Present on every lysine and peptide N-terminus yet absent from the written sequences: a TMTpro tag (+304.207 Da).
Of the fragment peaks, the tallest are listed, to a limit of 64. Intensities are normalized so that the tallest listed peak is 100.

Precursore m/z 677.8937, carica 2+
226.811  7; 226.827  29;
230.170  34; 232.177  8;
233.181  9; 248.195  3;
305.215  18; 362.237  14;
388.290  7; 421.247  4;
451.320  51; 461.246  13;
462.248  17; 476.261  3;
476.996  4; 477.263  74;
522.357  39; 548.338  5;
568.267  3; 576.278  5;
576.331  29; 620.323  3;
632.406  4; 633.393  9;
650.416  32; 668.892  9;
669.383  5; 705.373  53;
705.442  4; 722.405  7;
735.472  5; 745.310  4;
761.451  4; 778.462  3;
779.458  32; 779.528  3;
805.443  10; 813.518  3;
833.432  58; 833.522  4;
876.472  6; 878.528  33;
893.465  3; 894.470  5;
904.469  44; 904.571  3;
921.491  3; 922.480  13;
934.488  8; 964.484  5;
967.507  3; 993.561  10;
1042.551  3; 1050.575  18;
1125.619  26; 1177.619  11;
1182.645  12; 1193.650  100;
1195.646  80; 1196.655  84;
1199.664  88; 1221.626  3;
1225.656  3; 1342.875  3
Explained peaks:
y1: 451.320
y2: 522.357
y3: 650.416
y4: 779.458
y5: 878.528
y6: 993.561
b1: 362.237
b2: 477.263
b3: 576.331
b4: 705.373
b5: 833.432
b6: 904.469
y3-H2O: 632.406
y3-NH3: 633.393
y4-H2O: 761.451
a3: 548.338
a5: 805.443
a6: 876.472
precursor-H2O++: 668.892
precursor-NH3++: 669.383
intact tag: 305.215
Rank 1: GDVEQAK
Confidence: very high
Chemical formula: C46[13C]14H101N11[15N]4O19 | Theoretical neutral mass: 1353.7749 Da | Precursor error: -1.5 ppm | From protein: Phosphate-specific transport system accessory protein PhoU (phoU, Q6MP49) | Protein positions: 144-150 | Organism: Bdellovibrio bacteriovorus | Measured neutral mass: 1353.773 Da | Order not fixed by the main ion series: none

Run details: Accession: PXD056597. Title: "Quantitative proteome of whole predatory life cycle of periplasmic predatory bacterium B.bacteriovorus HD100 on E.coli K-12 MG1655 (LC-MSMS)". Sample from Bdellovibrio bacteriovorus HD100. Conditions of this sample: strain: HD100 and K-12 MG1655; material: cell pellet; genotype: wild type; medium: Ca/HEPES buffer. The peptides come from proteins digested with trypsin. Instrument: Orbitrap Fusion Lumos.